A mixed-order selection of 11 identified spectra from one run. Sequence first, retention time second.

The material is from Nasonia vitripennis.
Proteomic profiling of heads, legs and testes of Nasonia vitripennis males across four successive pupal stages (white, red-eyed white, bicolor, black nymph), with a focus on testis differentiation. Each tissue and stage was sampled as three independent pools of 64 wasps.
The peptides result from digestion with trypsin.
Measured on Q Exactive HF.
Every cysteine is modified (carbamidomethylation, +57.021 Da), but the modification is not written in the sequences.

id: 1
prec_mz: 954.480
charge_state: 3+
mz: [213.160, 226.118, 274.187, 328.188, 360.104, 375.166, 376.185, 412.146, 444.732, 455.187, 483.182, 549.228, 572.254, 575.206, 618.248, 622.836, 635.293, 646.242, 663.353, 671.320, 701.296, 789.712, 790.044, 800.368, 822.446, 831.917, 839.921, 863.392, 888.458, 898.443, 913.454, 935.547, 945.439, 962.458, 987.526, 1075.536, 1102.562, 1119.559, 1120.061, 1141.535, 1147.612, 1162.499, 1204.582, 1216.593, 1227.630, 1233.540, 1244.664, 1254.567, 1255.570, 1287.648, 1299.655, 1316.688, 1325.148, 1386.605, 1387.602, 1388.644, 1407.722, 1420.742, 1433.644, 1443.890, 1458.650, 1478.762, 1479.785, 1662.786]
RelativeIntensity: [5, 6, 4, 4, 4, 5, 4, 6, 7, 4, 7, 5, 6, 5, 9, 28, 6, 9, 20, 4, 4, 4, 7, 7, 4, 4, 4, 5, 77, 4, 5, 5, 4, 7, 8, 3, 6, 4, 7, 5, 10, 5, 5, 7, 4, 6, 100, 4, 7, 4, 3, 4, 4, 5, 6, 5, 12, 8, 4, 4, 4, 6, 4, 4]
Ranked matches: {"LVDEDVEIVKFDATANDVPQPYEVR": "99%"}
Interpreted peaks: [(213.160, "b2"), (274.187, "y2"), (328.188, "b3"), (360.104, "int DED"), (444.732, "y7++"), (572.254, "b5"), (663.353, "y5"), (671.320, "b6"), (800.368, "b7"), (888.458, "y7"), (913.454, "b8"), (987.526, "y8"), (1102.562, "y9"), (1216.593, "y10"), (1287.648, "y11"), (1325.148, "y23++")]
RT: 78.1 min

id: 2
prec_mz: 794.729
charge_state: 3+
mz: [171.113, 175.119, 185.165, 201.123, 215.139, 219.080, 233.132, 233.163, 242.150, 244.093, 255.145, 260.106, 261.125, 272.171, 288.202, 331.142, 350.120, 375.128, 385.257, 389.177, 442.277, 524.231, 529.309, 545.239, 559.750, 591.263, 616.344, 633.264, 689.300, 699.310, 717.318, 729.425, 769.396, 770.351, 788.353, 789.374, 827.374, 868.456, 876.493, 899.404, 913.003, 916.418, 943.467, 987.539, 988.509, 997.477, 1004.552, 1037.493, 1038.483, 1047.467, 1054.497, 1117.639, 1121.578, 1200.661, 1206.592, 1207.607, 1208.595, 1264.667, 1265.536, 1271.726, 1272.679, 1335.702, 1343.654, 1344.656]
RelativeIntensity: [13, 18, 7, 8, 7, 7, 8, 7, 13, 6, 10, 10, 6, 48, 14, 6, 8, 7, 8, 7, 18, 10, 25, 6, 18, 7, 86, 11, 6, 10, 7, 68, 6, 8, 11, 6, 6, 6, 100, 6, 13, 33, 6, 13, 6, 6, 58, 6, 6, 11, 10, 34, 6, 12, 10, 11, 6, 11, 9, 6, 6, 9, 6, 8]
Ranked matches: {"VAMQDATAQMAM(ox)LQFISSGLPR": "99%"}
Interpreted peaks: [(171.113, "b2"), (175.119, "y1"), (201.123, "int IS"), (219.080, "int AM(ox)"), (233.132, "int M(ox)L-CO"), (242.150, "int LQ"), (244.093, "int QD"), (255.145, "y2-NH3"), (260.106, "int MQ"), (261.125, "int M(ox)L"), (272.171, "y2"), (331.142, "int AMQ"), (350.120, "int MAM(ox)"), (385.257, "y3"), (442.277, "y4"), (529.309, "y5"), (545.239, "b5"), (616.344, "y6"), (699.310, "b7-H2O"), (717.318, "b7"), (729.425, "y7"), (770.351, "b8-H2O"), (788.353, "b8"), (876.493, "y8"), (916.418, "b9"), (1004.552, "y9"), (1047.467, "b10"), (1117.639, "y10"), (1264.667, "y11"), (1265.536, "b12"), (1335.702, "y12")]
RT: 83.6 min

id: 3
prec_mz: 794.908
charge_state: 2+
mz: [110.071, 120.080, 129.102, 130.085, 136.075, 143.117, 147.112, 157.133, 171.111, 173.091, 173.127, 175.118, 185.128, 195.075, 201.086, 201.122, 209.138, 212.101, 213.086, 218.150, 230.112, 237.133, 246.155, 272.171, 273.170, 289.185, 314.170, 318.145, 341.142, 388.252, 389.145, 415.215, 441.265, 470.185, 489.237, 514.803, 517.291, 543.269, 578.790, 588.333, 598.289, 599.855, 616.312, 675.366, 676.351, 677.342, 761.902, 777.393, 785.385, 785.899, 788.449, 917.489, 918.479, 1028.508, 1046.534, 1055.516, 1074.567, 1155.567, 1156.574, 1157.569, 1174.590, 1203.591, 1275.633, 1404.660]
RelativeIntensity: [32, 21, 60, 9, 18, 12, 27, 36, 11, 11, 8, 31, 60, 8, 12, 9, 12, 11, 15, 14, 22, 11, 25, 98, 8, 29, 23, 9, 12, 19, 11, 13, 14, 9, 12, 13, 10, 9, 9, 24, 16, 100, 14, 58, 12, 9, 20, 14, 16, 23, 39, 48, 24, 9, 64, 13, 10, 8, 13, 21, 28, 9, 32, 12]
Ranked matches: {"LAETQEELSAEVAAK": "99%"}
Interpreted peaks: [(129.102, "y1-H2O"), (130.085, "y1-NH3"), (143.117, "int VA-CO"), (147.112, "y1"), (157.133, "a2"), (171.111, "int VA"), (173.091, "int AE-CO"), (185.128, "b2"), (201.086, "int AE"), (201.122, "y2-NH3"), (212.101, "int TQ-H2O"), (218.150, "y2"), (230.112, "int TQ"), (289.185, "y3"), (314.170, "b3"), (388.252, "y4"), (415.215, "b4"), (517.291, "y5"), (543.269, "b5"), (578.790, "y11-H2O++"), (588.333, "y6"), (675.366, "y7"), (785.899, "parent-H2O++"), (788.449, "y8"), (917.489, "y9"), (1028.508, "y10-H2O"), (1046.534, "y10"), (1156.574, "y11-H2O"), (1157.569, "y11-NH3"), (1174.590, "y11"), (1275.633, "y12"), (1404.660, "y13")]
RT: 46.2 min

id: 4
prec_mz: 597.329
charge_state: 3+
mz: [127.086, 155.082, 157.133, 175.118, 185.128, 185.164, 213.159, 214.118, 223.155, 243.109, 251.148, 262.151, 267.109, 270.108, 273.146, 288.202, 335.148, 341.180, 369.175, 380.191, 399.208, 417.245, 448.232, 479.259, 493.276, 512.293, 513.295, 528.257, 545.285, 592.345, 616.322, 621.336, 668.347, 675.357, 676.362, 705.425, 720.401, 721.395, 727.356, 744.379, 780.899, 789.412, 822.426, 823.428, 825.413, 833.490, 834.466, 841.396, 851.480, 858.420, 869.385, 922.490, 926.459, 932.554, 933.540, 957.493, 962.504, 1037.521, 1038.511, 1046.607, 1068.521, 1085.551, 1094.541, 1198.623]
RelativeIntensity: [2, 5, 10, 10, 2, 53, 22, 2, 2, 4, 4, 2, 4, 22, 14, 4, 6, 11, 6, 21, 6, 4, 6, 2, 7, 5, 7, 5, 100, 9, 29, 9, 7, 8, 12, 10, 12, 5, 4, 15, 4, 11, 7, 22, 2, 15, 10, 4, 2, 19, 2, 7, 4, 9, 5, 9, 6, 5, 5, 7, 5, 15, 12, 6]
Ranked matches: {"LVIEHIQVNQAPCLR": "99%"}
Interpreted peaks: [(175.118, "y1"), (185.164, "a2"), (213.159, "b2"), (214.118, "int VN"), (223.155, "int HI-CO"), (243.109, "int NQ"), (251.148, "int HI"), (267.109, "int EH"), (273.146, "y4++"), (288.202, "y2"), (380.191, "int IEH"), (417.245, "b7++"), (448.232, "y3"), (479.259, "int VIEH"), (493.276, "int IEHI"), (528.257, "y4-NH3"), (545.285, "y4"), (592.345, "b5"), (616.322, "y5"), (668.347, "y11++"), (705.425, "b6"), (727.356, "y6-NH3"), (744.379, "y6"), (780.899, "y13-NH3++"), (789.412, "y13++"), (833.490, "b7"), (841.396, "y7-NH3"), (858.420, "y7"), (932.554, "b8"), (957.493, "y8"), (1046.607, "b9"), (1068.521, "y9-NH3"), (1085.551, "y9"), (1198.623, "y10")]
RT: 57.2 min

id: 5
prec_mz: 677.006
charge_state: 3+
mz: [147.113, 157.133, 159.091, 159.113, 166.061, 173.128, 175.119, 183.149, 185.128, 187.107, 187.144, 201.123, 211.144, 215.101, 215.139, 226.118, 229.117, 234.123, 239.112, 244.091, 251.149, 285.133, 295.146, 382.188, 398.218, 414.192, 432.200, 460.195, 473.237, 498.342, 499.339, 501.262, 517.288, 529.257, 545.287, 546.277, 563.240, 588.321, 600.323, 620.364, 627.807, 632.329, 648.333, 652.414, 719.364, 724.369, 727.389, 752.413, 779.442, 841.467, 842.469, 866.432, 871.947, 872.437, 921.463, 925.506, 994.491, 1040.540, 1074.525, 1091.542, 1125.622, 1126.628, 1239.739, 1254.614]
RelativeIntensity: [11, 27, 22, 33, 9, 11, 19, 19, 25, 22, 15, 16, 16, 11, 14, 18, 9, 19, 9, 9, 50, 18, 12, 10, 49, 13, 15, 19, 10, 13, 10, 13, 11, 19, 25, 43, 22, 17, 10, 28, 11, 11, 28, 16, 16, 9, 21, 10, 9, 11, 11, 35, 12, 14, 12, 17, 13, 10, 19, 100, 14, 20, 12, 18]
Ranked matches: {"LAENFSLYPQFMYHLR": "99%"}
Interpreted peaks: [(157.133, "a2"), (175.119, "y1"), (185.128, "b2"), (546.277, "y8++"), (588.321, "y4"), (627.807, "y9++"), (719.364, "y5"), (866.432, "y6"), (994.491, "y7"), (1074.525, "y8-NH3"), (1091.542, "y8"), (1254.614, "y9")]
RT: 80.7 min

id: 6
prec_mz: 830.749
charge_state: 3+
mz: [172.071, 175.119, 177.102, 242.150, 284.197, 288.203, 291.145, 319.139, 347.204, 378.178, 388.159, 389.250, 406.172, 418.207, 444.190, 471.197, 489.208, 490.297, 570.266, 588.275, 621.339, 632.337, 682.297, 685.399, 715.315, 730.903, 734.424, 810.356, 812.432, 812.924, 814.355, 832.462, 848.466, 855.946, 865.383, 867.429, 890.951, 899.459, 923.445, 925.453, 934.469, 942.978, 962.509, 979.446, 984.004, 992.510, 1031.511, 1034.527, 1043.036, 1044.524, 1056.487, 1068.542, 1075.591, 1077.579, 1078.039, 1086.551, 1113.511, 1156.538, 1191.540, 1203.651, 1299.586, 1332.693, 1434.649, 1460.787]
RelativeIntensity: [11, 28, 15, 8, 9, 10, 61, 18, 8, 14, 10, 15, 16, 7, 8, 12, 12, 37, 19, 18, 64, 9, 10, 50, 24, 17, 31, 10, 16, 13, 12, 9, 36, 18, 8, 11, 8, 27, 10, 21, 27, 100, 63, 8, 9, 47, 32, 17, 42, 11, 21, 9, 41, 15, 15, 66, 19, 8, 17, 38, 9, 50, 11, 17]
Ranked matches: {"GGGFSTVSSSYKEQLNNLMTTLR": "99%"}
Interpreted peaks: [(172.071, "b3"), (175.119, "y1"), (242.150, "int QL"), (288.203, "y2"), (291.145, "a4"), (319.139, "b4"), (378.178, "a5"), (388.159, "b5-H2O"), (389.250, "y3"), (406.172, "b5"), (489.208, "b6-H2O"), (490.297, "y4"), (588.275, "b7-H2O"), (621.339, "y5"), (730.903, "y12++"), (734.424, "y6"), (812.432, "y13++"), (848.466, "y7"), (855.946, "y14++"), (890.951, "y15-NH3++"), (899.459, "y15++"), (934.469, "y16-NH3++"), (942.978, "y16++"), (962.509, "y8"), (984.004, "y17-NH3++"), (992.510, "y17++"), (1034.527, "y18-NH3++"), (1043.036, "y18++"), (1075.591, "y9"), (1078.039, "y19-NH3++"), (1086.551, "y19++"), (1203.651, "y10"), (1332.693, "y11"), (1460.787, "y12")]
Probable co-eluting peptide: ERWENPLMGWCSSGDPLQATR (3+, m/z 830.71): y3 347.204, y6 685.399, b5 715.315, b7 925.453, y10 1031.511, b8 1056.487, b9 1113.511, y11 1191.540, b10 1299.586, y13 1434.649
RT: 79.7 min

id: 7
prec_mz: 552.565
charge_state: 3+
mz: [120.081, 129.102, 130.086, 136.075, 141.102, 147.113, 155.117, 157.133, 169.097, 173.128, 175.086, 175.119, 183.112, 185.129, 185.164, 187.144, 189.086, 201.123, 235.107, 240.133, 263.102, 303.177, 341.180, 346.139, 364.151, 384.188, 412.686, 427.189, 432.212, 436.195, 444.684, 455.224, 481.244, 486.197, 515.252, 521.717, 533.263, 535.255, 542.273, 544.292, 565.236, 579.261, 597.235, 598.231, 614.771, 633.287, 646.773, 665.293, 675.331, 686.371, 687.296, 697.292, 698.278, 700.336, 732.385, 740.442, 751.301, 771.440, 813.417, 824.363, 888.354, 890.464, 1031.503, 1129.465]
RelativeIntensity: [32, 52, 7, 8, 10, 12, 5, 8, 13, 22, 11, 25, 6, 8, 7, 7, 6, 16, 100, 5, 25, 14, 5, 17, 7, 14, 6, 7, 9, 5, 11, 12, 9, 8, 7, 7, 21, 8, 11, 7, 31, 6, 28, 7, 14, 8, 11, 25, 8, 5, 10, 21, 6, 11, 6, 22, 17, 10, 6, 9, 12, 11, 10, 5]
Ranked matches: {"DFTVSAM(ox)HGDM(ox)EQR": "99%"}
Interpreted peaks: [(120.081, "imm(F)"), (175.119, "y1"), (235.107, "a2"), (263.102, "b2"), (303.177, "y2"), (346.139, "b3-H2O"), (364.151, "b3"), (412.686, "y7-CH4SO++"), (432.212, "y3"), (444.684, "y7++"), (565.236, "y10-CH4SO++"), (579.261, "y4"), (597.235, "y10++"), (614.771, "y11-CH4SO++"), (646.773, "y11++"), (665.293, "y12-CH4SO++"), (697.292, "y12++"), (751.301, "y6"), (824.363, "y7-CH4SO"), (888.354, "y7"), (1129.465, "y10-CH4SO")]
RT: 26.3 min

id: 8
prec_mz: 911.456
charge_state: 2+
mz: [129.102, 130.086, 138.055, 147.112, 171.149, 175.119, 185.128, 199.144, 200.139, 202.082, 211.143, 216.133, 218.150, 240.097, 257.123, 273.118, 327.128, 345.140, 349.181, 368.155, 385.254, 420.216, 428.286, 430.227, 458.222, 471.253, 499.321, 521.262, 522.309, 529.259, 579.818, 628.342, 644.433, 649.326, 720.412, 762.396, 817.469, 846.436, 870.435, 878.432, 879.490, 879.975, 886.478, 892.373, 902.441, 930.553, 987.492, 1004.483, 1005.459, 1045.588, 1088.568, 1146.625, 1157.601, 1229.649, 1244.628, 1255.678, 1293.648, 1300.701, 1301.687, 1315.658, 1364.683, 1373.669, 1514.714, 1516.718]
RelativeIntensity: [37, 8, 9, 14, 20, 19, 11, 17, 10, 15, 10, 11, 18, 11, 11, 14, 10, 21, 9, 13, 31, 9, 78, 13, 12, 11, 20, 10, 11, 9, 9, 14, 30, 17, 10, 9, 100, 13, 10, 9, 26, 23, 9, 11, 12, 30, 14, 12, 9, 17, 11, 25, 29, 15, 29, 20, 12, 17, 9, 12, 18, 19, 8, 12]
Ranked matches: {"AASDIAM(ox)TDLPPTHPIR": "90%"}
Interpreted peaks: [(175.119, "y1"), (327.128, "b4-H2O"), (345.140, "b4"), (385.254, "y3"), (430.227, "a5"), (458.222, "b5"), (522.309, "y4"), (529.259, "b6"), (720.412, "y6"), (817.469, "y7"), (892.373, "b9"), (902.441, "parent-H2O++"), (930.553, "y8"), (1005.459, "b10"), (1045.588, "y9"), (1146.625, "y10"), (1293.648, "y11"), (1300.701, "y12-CH4SO"), (1364.683, "y12"), (1373.669, "b14-CH4SO"), (1516.718, "b15-H2O")]
RT: 43.7 min

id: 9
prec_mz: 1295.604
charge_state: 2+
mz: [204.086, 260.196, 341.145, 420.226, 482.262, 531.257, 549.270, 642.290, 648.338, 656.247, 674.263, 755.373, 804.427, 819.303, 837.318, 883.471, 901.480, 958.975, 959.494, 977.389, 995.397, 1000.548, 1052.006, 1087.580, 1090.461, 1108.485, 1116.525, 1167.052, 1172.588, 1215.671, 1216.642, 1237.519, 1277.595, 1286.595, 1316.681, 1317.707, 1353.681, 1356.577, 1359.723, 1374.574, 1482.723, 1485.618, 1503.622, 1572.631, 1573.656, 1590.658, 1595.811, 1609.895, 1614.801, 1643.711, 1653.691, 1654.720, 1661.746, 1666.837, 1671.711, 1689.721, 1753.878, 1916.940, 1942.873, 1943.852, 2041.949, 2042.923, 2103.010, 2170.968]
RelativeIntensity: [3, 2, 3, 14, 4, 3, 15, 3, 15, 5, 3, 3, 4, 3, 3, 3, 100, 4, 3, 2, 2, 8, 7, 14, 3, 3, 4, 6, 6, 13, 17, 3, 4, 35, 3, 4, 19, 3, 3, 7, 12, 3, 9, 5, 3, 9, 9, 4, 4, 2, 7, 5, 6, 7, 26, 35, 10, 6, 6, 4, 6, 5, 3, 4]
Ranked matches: {"EQTEGEYSALEHESVPGVVECLK": "99%"}
Interpreted peaks: [(260.196, "y2"), (341.145, "b3-H2O"), (420.226, "y3"), (482.262, "int PGVVE"), (531.257, "y4-H2O"), (549.270, "y4"), (642.290, "int PGVVEC"), (648.338, "y5"), (656.247, "b6-H2O"), (674.263, "b6"), (804.427, "y7"), (837.318, "b7"), (883.471, "y8-H2O"), (901.480, "y8"), (958.975, "y17++"), (977.389, "b9-H2O"), (995.397, "b9"), (1000.548, "y9"), (1052.006, "y19++"), (1087.580, "y10"), (1090.461, "b10-H2O"), (1108.485, "b10"), (1116.525, "y20++"), (1167.052, "y21++"), (1237.519, "b11"), (1286.595, "parent-H2O++"), (1353.681, "y12"), (1356.577, "b12-H2O"), (1374.574, "b12"), (1482.723, "y13"), (1485.618, "b13-H2O"), (1503.622, "b13"), (1572.631, "b14-H2O"), (1590.658, "b14"), (1595.811, "y14"), (1666.837, "y15"), (1671.711, "b15-H2O"), (1689.721, "b15"), (1753.878, "y16"), (1916.940, "y17"), (1942.873, "b18"), (2041.949, "b19"), (2103.010, "y19"), (2170.968, "b20")]
RT: 67.1 min

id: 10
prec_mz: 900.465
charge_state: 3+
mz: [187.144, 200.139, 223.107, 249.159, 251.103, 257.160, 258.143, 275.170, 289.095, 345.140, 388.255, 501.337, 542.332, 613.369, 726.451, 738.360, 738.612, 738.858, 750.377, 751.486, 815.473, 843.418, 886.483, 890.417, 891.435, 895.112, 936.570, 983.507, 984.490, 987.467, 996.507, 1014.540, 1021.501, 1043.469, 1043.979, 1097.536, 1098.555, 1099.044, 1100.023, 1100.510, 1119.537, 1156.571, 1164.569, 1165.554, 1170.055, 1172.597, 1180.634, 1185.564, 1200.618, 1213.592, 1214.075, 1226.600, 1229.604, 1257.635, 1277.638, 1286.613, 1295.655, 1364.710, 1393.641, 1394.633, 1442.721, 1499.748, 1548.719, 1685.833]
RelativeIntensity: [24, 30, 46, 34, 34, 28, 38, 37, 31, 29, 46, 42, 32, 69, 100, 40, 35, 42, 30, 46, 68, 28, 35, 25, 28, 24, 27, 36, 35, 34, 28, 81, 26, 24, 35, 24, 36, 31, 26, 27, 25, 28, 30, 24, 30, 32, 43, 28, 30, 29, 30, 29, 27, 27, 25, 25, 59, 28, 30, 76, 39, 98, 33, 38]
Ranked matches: {"KAGATLAICQWGFDDEANHLLLQK": "90%"}
Interpreted peaks: [(200.139, "b2"), (257.160, "b3"), (258.143, "y2-NH3"), (275.170, "y2"), (289.095, "int CQ"), (388.255, "y3"), (501.337, "y4"), (542.332, "b6"), (613.369, "b7"), (726.451, "b8"), (750.377, "y13++"), (751.486, "y6"), (843.418, "y14++"), (886.483, "b9"), (936.570, "y8"), (987.467, "y16++"), (1014.540, "b10"), (1043.469, "b19++"), (1043.979, "b19++ isotope"), (1100.023, "b20++"), (1156.571, "b21++"), (1180.634, "y10"), (1200.618, "b11"), (1213.592, "y21-NH3++"), (1257.635, "b12"), (1277.638, "y11-H2O"), (1295.655, "y11"), (1442.721, "y12"), (1499.748, "y13"), (1685.833, "y14")]
RT: 77.1 min

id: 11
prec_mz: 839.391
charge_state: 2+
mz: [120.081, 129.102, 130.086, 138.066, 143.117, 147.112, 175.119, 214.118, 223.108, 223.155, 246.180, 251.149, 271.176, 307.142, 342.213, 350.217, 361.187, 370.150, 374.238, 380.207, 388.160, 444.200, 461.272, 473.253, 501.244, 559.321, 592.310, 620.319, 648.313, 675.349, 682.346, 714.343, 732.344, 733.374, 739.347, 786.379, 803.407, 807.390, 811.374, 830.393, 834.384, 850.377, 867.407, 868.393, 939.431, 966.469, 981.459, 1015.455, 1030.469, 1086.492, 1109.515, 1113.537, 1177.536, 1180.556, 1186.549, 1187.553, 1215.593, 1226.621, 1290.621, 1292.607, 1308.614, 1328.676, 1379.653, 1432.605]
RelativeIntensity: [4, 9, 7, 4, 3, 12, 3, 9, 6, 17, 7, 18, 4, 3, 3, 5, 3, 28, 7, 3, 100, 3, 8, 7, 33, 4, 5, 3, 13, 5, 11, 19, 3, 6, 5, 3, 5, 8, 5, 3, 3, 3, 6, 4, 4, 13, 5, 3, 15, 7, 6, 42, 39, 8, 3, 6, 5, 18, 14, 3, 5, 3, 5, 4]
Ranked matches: {"SYHIFYQM(ox)MSGAVK": "95%"}
Interpreted peaks: [(120.081, "imm(F)"), (129.102, "y1-H2O"), (130.086, "y1-NH3"), (147.112, "y1"), (223.108, "a2"), (223.155, "int HI-CO"), (246.180, "y2"), (251.149, "int HI"), (370.150, "b3-H2O"), (374.238, "y4"), (388.160, "b3"), (461.272, "y5"), (473.253, "a4"), (501.244, "b4"), (592.310, "y6"), (620.319, "a5"), (648.313, "b5"), (675.349, "y7-CH4SO"), (682.346, "y12-CH4SO++"), (714.343, "y12++"), (739.347, "y7"), (803.407, "y8-CH4SO"), (807.390, "parent-CH4SO++"), (811.374, "b6"), (830.393, "parent-H2O++"), (850.377, "y8-NH3"), (867.407, "y8"), (939.431, "b7"), (966.469, "y9-CH4SO"), (1030.469, "y9"), (1113.537, "y10-CH4SO"), (1177.536, "y10"), (1226.621, "y11-CH4SO"), (1290.621, "y11"), (1432.605, "b12")]
RT: 51.0 min